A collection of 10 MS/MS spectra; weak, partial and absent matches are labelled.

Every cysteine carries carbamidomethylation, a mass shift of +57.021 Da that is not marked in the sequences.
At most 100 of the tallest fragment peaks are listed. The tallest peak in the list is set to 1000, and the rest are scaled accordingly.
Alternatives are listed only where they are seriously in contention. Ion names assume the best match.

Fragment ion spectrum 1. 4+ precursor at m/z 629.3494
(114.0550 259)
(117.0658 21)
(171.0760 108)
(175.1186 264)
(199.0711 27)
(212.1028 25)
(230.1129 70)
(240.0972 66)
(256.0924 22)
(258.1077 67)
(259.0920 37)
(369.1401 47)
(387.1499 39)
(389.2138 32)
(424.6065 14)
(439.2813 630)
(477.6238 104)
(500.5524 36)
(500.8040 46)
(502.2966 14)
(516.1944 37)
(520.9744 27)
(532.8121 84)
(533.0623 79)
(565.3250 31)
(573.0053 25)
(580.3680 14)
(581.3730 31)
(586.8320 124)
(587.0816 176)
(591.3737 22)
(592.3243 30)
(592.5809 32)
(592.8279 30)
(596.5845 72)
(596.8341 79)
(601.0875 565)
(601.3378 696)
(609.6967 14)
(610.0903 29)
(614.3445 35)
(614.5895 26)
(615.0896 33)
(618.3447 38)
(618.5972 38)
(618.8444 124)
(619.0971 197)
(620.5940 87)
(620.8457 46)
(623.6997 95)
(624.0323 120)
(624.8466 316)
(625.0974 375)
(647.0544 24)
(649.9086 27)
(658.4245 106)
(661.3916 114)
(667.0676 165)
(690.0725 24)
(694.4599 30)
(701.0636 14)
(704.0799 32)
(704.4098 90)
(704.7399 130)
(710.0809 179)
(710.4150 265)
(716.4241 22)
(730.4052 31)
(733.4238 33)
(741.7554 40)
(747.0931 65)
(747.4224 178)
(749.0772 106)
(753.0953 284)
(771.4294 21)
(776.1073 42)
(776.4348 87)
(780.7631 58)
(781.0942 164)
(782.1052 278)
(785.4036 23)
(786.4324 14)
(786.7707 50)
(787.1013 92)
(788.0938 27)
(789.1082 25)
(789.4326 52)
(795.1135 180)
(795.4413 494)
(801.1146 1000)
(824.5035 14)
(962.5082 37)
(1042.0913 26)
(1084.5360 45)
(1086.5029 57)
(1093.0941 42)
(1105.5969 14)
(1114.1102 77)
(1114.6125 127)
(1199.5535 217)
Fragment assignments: b1 114.0550; b2 171.0760; y1 175.1186; a3 230.1129; b3-H2O 240.0972; b3 258.1077; internal EE 259.0920; b4-H2O 369.1401; b4 387.1499; y11(3+) 439.2813; y12(3+) 477.6238; b5 516.1944; y20(4+) 586.8320; y20(4+) isotope 587.0816; y4 591.3737; y21(4+) 601.0875; y21(4+) isotope 601.3378; p-H2O(4+) 624.8466; p-NH3(4+) 625.0974; y11-NH3(2+) 649.9086; y11(2+) 658.4245; y17(3+) 667.0676; y18(3+) 710.0809; y18(3+) isotope 710.4150; y6-NH3 716.4241; y19(3+) 753.0953; b21(3+) 780.7631; y20(3+) 782.1052; y21(3+) 801.1146; b18(2+) 962.5082; b11 1199.5535
Match: [Acetyl]-AGSEELGLREDTLRVLAAFLRR
Chance of being right: 0.90
Other candidates: none close
Cleavages seen: 9 of 21

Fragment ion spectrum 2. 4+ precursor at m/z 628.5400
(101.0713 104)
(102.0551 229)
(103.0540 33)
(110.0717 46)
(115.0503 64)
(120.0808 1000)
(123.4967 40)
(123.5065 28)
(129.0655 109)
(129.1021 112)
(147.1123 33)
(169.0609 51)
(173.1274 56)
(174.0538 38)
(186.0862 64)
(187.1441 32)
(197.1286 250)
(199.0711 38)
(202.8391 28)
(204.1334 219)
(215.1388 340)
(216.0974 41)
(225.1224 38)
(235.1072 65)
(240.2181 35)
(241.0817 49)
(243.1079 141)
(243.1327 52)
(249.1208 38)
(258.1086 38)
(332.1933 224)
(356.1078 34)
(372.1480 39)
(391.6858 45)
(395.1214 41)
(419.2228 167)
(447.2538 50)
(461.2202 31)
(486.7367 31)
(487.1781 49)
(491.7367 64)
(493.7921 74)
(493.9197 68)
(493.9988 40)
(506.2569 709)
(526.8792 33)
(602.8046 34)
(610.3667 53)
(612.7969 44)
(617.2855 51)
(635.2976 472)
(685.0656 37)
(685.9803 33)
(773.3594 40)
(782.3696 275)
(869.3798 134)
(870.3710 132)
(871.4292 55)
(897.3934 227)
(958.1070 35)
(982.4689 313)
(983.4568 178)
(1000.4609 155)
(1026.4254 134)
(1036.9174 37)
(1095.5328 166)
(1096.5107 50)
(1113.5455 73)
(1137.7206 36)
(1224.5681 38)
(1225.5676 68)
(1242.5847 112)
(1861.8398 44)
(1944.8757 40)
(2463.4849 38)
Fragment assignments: Q immonium 101.0713; a1 102.0551; H immonium 110.0717; internal GG 115.0503; F immonium 120.0808; internal GA 129.0655; y1-H2O 129.1021; y1 147.1123; internal GQ 186.0862; y2 204.1334; a2 215.1388; internal SGA 216.0974; b2-H2O 225.1224; internal GGQ 243.1079; b2 243.1327; internal QE 258.1086; y4 332.1933; internal EGGQ 372.1480; y8(2+) 391.6858; y5 419.2228; b8-H2O(2+) 491.7367; y6 506.2569; b10-H2O(2+) 612.7969; y7-H2O 617.2855; y7 635.2976; b6 773.3594; y8 782.3696; b7-H2O 869.3798; b7-NH3 870.3710; y9 897.3934; b8-H2O 982.4689; b8-NH3 983.4568; b8 1000.4609; y10 1026.4254; b9-H2O 1095.5328; b9-NH3 1096.5107; b9 1113.5455; b10-H2O 1224.5681; b10-NH3 1225.5676; b10 1242.5847
Match: EIETYHNLLEGGQEDFESSGAGK as its M+1 isotope
Chance of being right: 0.90
Other candidates: none close
Cleavages seen: 14 of 22

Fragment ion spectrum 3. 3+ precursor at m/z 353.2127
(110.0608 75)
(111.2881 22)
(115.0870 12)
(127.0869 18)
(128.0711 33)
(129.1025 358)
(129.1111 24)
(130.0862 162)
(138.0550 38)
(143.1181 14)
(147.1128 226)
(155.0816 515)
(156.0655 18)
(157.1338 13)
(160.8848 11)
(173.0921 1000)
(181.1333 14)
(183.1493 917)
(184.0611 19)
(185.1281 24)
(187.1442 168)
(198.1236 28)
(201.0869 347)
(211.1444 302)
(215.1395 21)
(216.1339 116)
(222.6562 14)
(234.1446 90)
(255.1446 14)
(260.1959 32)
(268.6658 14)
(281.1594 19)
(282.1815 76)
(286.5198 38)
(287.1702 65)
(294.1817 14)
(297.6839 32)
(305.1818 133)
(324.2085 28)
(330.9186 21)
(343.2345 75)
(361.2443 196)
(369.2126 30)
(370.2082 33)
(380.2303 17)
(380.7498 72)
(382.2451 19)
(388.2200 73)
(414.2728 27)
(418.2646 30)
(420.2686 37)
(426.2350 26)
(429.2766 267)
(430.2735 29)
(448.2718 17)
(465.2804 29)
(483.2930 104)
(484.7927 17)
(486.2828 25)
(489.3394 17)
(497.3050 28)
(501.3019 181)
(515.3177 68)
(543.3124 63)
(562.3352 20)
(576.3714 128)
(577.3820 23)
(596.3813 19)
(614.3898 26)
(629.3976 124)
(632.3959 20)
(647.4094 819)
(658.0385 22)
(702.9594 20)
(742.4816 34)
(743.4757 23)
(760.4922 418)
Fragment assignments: y1-H2O 129.1025; y1-NH3 130.0862; y1 147.1128; internal LA-CO 157.1338; a2 173.0921; internal PL-CO 183.1493; internal LA 185.1281; internal TL-CO 187.1442; internal SK-H2O 198.1236; b2 201.0869; internal PL 211.1444; internal TL 215.1395; internal SK 216.1339; y2 260.1959; internal PLA 282.1815; y8(3+) 286.5198; internal ASK 287.1702; y6(2+) 324.2085; y3-H2O 343.2345; y3 361.2443; internal PLAS 369.2126; y7(2+) 380.7498; internal ASKT 388.2200; y8-H2O(2+) 420.2686; y8(2+) 429.2766; y9-H2O(2+) 484.7927; y4 489.3394; internal PLASK 497.3050; y5 576.3714; y6-H2O 629.3976; y6 647.4094; y7-H2O 742.4816; y7 760.4922
Match: AEPLASKTLK
Chance of being right: 0.99
Other candidates: none close
Cleavages seen: 8 of 9

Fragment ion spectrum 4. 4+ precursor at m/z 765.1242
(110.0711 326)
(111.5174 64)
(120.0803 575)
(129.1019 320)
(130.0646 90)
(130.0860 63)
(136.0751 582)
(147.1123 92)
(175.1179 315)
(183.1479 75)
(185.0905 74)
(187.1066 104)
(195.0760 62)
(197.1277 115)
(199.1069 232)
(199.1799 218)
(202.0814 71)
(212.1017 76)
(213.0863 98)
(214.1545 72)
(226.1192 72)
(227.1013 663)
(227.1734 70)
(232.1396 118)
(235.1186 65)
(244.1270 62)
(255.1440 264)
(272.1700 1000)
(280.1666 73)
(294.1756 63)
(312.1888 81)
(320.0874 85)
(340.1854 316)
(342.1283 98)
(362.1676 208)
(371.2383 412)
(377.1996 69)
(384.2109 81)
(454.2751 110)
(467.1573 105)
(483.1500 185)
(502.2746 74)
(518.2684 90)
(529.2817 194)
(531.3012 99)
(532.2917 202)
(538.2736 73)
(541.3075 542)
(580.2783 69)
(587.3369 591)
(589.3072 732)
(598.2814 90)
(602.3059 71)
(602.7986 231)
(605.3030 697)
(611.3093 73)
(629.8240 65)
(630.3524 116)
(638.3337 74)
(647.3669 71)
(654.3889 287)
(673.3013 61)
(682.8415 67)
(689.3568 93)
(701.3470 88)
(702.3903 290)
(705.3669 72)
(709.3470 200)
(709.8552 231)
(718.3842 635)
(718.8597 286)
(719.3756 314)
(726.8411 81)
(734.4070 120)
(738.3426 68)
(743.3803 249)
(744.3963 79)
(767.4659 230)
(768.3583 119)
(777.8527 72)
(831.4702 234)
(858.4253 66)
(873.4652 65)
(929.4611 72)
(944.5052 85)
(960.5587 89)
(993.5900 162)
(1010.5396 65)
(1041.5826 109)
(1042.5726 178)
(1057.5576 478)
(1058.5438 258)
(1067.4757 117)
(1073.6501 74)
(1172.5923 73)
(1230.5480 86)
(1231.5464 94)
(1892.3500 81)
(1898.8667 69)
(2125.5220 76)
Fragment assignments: H immonium 110.0711; F immonium 120.0803; Y immonium 136.0751; y1 175.1179; internal DP-CO 185.0905; internal VP 197.1277; internal PE-CO 199.1069; internal LL-CO 199.1799; internal PN 212.1017; internal DP 213.0863; a2 214.1545; internal PE 227.1013; internal LL 227.1734; internal HP 235.1186; y2-NH3 255.1440; y2 272.1700; internal PEL 340.1854; internal DPE 342.1283; internal FVD 362.1676; y3 371.2383; y4-CH4SO 454.2751; internal YGMD 467.1573; y4 518.2684; y9(2+) 529.2817; b5-H2O 531.3012; y5-CH4SO 541.3075; b10-H2O(2+) 602.3059; b10-NH3(2+) 602.7986; y5 605.3030; b10(2+) 611.3093; y6-CH4SO 654.3889; internal PNWQF 673.3013; b12-H2O(2+) 709.3470; b12-H2O(2+) isotope 709.8552; y6 718.3842; b7-NH3 743.3803; y7 831.4702; b8-NH3 929.4611; y9 1057.5576; y10 1172.5923
Match: QLGLHPNWQFVDVYGMDPELLSM[Oxidation]VPR
Chance of being right: 0.90
Other candidates: none close
Cleavages seen: 10 of 25

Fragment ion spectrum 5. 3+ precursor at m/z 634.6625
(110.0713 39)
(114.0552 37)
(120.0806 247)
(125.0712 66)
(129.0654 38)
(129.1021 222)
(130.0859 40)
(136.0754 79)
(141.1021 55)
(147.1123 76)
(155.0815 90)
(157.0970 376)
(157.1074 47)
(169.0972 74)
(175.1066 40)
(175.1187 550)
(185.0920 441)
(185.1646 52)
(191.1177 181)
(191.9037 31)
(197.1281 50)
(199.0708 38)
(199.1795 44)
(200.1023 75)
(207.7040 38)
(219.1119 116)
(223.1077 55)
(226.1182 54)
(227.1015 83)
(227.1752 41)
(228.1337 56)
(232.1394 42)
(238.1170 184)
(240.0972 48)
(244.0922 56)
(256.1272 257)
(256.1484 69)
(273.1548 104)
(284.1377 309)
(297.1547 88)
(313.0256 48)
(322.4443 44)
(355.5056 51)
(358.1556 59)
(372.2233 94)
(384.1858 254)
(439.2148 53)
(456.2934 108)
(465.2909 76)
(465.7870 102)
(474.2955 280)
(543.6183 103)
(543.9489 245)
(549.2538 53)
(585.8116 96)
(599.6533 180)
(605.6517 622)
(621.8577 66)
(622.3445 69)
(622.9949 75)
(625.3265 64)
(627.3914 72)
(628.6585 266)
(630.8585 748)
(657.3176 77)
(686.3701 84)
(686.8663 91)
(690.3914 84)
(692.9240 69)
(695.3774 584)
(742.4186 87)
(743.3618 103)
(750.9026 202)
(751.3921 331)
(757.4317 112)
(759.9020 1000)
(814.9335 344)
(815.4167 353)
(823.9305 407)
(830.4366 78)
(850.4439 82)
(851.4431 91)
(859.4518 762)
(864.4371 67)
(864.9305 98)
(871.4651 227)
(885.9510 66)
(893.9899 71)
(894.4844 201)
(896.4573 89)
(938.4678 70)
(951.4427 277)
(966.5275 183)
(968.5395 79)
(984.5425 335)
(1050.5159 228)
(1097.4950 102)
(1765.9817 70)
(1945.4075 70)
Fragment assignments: F immonium 120.0806; internal PA-CO 141.1021; a2 157.0970; y1-H2O 157.1074; internal PA 169.0972; y1 175.1187; b2 185.0920; internal AQ 200.1023; internal EP 227.1015; a3 228.1337; b3-H2O 238.1170; b3 256.1272; internal PAQ 297.1547; b4 384.1858; y7-H2O(2+) 465.2909; y7-NH3(2+) 465.7870; y7(2+) 474.2955; y15(3+) 605.6517; y10-H2O(2+) 621.8577; y10-NH3(2+) 622.3445; p-H2O(3+) 628.6585; y10(2+) 630.8585; y11-H2O(2+) 686.3701; y11-NH3(2+) 686.8663; y11(2+) 695.3774; y12-H2O(2+) 750.9026; y12-NH3(2+) 751.3921; y12(2+) 759.9020; y13-H2O(2+) 814.9335; y13-NH3(2+) 815.4167; y13(2+) 823.9305; y14-H2O(2+) 850.4439; y14(2+) 859.4518; b15(2+) 864.4371
Match: SPAQEEPTDFLSRLRR
Chance of being right: 0.90
Other candidates: none close
Cleavages seen: 8 of 15

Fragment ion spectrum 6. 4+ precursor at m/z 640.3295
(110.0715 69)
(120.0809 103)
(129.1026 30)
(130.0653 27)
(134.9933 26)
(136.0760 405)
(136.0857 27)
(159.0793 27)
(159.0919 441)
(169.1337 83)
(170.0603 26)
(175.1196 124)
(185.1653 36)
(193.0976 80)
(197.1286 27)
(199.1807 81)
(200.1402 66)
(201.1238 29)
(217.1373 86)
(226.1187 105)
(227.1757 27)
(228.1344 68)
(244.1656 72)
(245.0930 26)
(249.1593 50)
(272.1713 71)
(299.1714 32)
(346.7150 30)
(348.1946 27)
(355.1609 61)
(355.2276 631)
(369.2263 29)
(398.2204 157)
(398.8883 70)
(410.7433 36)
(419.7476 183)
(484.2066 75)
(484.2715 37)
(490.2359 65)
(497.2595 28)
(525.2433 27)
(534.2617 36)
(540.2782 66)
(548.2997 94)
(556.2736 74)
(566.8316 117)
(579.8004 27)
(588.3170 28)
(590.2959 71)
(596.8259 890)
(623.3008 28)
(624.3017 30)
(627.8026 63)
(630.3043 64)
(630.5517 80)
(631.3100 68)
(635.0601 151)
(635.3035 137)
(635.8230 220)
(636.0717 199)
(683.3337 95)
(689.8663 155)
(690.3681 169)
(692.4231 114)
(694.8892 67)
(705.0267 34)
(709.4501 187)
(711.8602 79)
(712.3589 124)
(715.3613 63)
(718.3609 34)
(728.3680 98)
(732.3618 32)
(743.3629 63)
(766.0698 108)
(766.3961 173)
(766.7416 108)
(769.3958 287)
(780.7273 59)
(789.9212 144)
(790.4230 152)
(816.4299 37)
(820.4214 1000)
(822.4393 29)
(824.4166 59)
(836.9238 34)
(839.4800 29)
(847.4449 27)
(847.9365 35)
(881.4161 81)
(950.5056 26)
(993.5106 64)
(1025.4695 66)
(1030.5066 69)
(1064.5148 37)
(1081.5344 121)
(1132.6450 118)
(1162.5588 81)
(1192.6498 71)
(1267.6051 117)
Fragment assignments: F immonium 120.0809; Y immonium 136.0760; W immonium 159.0919; y1 175.1196; internal SI 201.1238; internal PQ 226.1187; b2-H2O 245.0930; y2 272.1713; y6-NH3(2+) 346.7150; a3 348.1946; internal PQE 355.1609; y6(2+) 355.2276; y10(3+) 398.2204; y7-H2O(2+) 410.7433; y7(2+) 419.7476; internal PQEE 484.2066; y8(2+) 484.2715; b9-H2O(2+) 525.2433; y9(2+) 548.2997; y10-NH3(2+) 588.3170; y10(2+) 596.8259; p-H2O(4+) 635.8230; p-NH3(4+) 636.0717; y11(2+) 689.8663; y11(2+) isotope 690.3681; y6-NH3 692.4231; y6 709.4501; y18(3+) 728.3680; b12(2+) 732.3618; y19(3+) 766.0698; y13(2+) 789.9212; y13(2+) isotope 790.4230; y20(3+) 820.4214; y14(2+) 847.4449; y8-NH3 950.5056; b10-H2O 1162.5588; y10 1192.6498
Match: [Acetyl]-GYLAFRDDSIWPQEEPAIRPR
Chance of being right: 0.90
Other candidates: none close
Cleavages seen: 13 of 20

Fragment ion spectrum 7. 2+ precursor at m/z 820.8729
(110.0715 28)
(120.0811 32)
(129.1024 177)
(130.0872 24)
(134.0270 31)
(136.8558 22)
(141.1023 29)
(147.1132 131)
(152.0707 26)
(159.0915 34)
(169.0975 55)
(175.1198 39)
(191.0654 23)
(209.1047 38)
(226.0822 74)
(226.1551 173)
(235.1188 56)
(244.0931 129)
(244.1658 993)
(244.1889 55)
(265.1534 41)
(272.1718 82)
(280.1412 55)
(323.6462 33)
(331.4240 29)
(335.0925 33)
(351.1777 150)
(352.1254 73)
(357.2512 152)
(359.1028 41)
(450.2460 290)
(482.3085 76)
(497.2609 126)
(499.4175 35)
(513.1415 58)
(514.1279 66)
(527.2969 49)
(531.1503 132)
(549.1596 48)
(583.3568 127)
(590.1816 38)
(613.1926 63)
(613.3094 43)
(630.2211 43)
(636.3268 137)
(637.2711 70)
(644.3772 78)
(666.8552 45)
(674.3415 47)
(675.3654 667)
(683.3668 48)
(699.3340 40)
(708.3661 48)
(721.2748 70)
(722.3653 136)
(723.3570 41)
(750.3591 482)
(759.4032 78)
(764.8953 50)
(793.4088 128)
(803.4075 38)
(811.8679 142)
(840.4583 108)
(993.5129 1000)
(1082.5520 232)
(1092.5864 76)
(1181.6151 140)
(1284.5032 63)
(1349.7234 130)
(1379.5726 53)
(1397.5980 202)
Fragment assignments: H immonium 110.0715; y1-H2O 129.1024; y1-NH3 130.0872; y1 147.1132; W immonium 159.0915; y2-H2O 226.1551; internal PH 235.1188; y2 244.1658; y3 357.2512; y8(2+) 497.2609; b5-H2O 531.1503; b5 549.1596; b6-H2O 630.2211; internal PHDTW 637.2711; y5 644.3772; internal PHDTWL 750.3591; y6 759.4032; p-H2O(2+) 811.8679; y8 993.5129; y9 1092.5864; b11 1284.5032; b12-H2O 1379.5726
Match: EN[Deamidated]CGSVPHDTWLPK
Chance of being right: 0.99
Other candidates: none close
Cleavages seen: 7 of 13

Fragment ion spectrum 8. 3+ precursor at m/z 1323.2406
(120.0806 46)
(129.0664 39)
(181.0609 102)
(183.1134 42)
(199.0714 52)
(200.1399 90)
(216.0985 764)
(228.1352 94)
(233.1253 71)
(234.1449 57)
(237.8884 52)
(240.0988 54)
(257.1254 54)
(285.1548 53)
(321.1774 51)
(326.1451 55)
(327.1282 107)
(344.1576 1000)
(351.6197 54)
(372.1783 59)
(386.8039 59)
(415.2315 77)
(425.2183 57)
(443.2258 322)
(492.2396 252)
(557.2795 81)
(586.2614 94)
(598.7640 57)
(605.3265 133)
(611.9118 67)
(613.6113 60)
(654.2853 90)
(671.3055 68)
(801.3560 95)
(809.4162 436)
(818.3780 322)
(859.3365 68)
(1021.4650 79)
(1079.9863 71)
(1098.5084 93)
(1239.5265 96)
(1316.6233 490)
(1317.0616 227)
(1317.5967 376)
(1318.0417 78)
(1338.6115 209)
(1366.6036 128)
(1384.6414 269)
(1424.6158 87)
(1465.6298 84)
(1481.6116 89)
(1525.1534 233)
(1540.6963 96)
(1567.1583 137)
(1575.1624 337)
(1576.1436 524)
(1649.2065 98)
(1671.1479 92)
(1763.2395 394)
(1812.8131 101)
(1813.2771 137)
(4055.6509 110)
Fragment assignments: F immonium 120.0806; b2-NH3 199.0714; internal QV-CO 200.1399; b2 216.0985; internal QV 228.1352; y2 234.1449; internal QQ 257.1254; internal LNG 285.1548; y3 321.1774; b3-H2O 326.1451; b3-NH3 327.1282; b3 344.1576; a4 415.2315; b4-H2O 425.2183; b4 443.2258; y5 492.2396; y6 605.3265; b6-NH3 654.2853; b6 671.3055; b7-NH3 801.3560; y8 809.4162; b7 818.3780; y20(2+) 1021.4650; y25(2+) 1317.0616; y26(2+) 1366.6036; y14 1384.6414; y30(2+) 1575.1624
Match: SQQVNNFTSNDVDMETDHYSNGVGETSSNGFLNGSSK as its M+1 isotope
Chance of being right: 0.45
Other candidates: SQQVNNFTSN[Deamidated]DVDMETDHYSNGVGETSSNGFLNGSSK 0.45
The extra dalton could be deamidation or an isotope peak.

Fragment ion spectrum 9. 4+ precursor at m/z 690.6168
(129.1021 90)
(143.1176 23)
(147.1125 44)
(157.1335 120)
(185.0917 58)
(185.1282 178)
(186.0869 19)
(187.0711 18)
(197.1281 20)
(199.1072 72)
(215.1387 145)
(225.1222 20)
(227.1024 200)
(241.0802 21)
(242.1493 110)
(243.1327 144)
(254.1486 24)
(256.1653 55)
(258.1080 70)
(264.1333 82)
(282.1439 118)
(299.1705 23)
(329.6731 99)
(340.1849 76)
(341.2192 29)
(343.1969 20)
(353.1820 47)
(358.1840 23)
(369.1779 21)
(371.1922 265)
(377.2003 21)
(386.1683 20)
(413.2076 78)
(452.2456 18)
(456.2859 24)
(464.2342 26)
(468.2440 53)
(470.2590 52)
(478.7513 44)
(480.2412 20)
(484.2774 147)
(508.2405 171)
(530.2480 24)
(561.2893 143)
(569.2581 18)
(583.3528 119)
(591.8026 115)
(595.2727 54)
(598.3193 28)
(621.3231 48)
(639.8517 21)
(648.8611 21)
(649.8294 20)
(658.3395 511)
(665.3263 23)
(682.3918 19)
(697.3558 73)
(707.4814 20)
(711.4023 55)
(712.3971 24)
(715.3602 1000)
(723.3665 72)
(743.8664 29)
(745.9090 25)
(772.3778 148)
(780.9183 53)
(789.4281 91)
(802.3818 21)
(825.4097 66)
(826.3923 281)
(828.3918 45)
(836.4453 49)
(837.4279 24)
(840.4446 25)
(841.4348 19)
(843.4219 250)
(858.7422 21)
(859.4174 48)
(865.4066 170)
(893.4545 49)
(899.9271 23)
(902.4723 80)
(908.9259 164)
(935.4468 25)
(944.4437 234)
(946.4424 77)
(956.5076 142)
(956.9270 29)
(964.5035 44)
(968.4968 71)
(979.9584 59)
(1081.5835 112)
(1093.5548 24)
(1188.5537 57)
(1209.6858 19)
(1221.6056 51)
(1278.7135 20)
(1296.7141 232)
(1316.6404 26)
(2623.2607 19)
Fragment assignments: y1-H2O 129.1021; y1 147.1125; internal SP 185.0917; internal QG 186.0869; internal PE-CO 199.1072; a2 215.1387; b2-H2O 225.1222; internal PE 227.1024; internal QL 242.1493; b2 243.1327; internal EQ 258.1080; internal SPP-H2O 264.1333; internal SPP 282.1439; internal LQG 299.1705; y6(2+) 329.6731; internal PEL 340.1849; internal QLV 341.2192; a3 343.1969; b3-H2O 353.1820; y7(2+) 358.1840; internal SPPS 369.1779; b3 371.1922; y3 377.2003; internal QEQ 386.1683; y8-H2O(2+) 413.2076; y4 464.2342; internal PELQ 468.2440; internal EQLV 470.2590; y9(2+) 478.7513; b4 484.2774; internal PPSPE 508.2405; y5 561.2893; b5 583.3528; y11(2+) 591.8026; internal PPSPEL 621.3231; b11-H2O(2+) 639.8517; b11(2+) 648.8611; y6 658.3395; y7-H2O 697.3558; b6 711.4023; y7 715.3602; y14-H2O(2+) 723.3665; b13(2+) 745.9090; b14-NH3(2+) 780.9183; b14(2+) 789.4281; y8-H2O 825.4097; y8-NH3 826.3923; b7 840.4446; y8 843.4219; b16(2+) 902.4723; y9 956.5076; b8 968.4968; b9 1081.5835; b10 1209.6858; b11-H2O 1278.7135; b11 1296.7141
Match: LEQLVQEQLKSPPSPELQGPPSTEK
Chance of being right: 0.99
Other candidates: none close
Cleavages seen: 20 of 24

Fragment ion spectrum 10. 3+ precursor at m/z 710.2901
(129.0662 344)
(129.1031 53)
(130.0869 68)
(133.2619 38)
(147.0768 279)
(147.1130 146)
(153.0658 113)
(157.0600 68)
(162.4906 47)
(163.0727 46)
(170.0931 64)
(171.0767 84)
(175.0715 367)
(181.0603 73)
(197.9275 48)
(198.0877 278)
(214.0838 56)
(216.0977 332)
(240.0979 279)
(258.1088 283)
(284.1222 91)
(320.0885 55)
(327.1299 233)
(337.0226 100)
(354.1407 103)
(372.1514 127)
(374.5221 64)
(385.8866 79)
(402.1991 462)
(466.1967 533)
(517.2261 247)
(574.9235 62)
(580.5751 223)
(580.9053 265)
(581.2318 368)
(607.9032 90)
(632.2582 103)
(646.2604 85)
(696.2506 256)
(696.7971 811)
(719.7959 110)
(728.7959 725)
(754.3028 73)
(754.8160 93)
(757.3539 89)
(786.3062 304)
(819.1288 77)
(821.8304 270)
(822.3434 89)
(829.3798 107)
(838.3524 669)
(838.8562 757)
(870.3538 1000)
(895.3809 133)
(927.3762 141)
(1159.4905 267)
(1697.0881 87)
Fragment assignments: y1-H2O 129.1031; y1-NH3 130.0869; a2 147.0768; y1 147.1130; b2-H2O 157.0600; b2 175.0715; internal TN-H2O 198.0877; internal TN 216.0977; b3-H2O 258.1088; internal PAD 284.1222; internal DM[Oxidation]G 320.0885; b4-H2O 372.1514; y4-CH4SO 402.1991; y4 466.1967; y5-CH4SO 517.2261; y6 696.2506; y13-CH4SO(2+) 696.7971; y13-H2O(2+) 719.7959; y13(2+) 728.7959; y14(2+) 786.3062; y15(2+) 821.8304; y16-CH4SO(2+) 838.3524; y16-CH4SO(2+) isotope 838.8562; y16(2+) 870.3538; y17-CH4SO(2+) 895.3809; y17(2+) 927.3762
Match: SSTNPADSRTEASEDDM[Oxidation]GDK
Chance of being right: 0.99
Other candidates: none close
Cleavages seen: 9 of 19

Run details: Taxonomy: Homo sapiens. The digesting enzyme was trypsin. Frag. method: HCD.